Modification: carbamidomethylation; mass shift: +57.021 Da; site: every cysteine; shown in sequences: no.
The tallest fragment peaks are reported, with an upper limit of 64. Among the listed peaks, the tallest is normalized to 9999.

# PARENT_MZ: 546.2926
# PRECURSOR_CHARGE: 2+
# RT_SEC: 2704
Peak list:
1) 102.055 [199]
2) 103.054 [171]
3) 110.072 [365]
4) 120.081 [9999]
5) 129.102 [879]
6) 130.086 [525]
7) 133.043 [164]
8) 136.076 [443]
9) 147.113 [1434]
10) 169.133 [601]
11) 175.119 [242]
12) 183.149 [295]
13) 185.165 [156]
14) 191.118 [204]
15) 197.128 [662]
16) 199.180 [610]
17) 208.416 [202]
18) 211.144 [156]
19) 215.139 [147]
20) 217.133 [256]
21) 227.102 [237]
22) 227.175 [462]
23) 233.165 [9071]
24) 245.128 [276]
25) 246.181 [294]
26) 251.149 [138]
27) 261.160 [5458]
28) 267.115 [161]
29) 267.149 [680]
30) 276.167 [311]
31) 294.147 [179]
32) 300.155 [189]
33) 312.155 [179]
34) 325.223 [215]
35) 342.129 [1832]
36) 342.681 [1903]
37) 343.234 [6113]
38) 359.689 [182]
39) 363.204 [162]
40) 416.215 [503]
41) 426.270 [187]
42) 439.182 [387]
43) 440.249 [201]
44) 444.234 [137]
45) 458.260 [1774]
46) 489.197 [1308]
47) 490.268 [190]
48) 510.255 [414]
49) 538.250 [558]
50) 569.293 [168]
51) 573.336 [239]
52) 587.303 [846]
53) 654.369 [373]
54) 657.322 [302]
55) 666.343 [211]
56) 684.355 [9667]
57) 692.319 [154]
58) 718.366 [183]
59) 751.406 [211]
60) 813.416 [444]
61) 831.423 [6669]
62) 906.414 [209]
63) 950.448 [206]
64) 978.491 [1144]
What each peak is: 147.113 -> y1; 246.181 -> y2; 343.234 -> y3; 458.260 -> y4; 587.303 -> y5; 684.355 -> y6; 342.681 -> y6++; 831.423 -> y7; 416.215 -> y7++; 978.491 -> y8; 261.160 -> b2; 129.102 -> y1-H2O; 130.086 -> y1-NH3; 325.223 -> y3-H2O; 440.249 -> y4-H2O; 569.293 -> y5-H2O; 666.343 -> y6-H2O; 813.416 -> y7-H2O; 233.165 -> a2; 169.133 -> internal PV-CO; 197.128 -> internal PV; 217.133 -> internal FP-CO; 227.102 -> internal PE; 245.128 -> internal FP; 312.155 -> internal DPV; 342.129 -> internal PED; 439.182 -> internal PEDP; 489.197 -> internal FPED; 538.250 -> internal PEDPV; 102.055 -> Imm-E; 120.081 -> Imm-F
Proposed peptide: LFFPEDPVK
ID confidence: 0.99
PTMs: none | Elemental formula: C54H78N10O14 | Monoisotopic mass: 1090.5699 Da | Mass error: +0.7 ppm | Intensity explained: 88% | Cleavages seen: 8 of 8 | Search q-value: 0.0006 | From protein: 5-phosphohydroxy-L-lysine phospho-lyase (PHYKPL, Q8IUZ5) | Location: 25-33 | Species: Homo sapiens

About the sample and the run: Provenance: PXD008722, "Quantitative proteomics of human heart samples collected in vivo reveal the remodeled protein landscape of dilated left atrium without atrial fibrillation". Organism: Homo sapiens. Enzyme: trypsin. Run on Q Exactive, fragmented with HCD.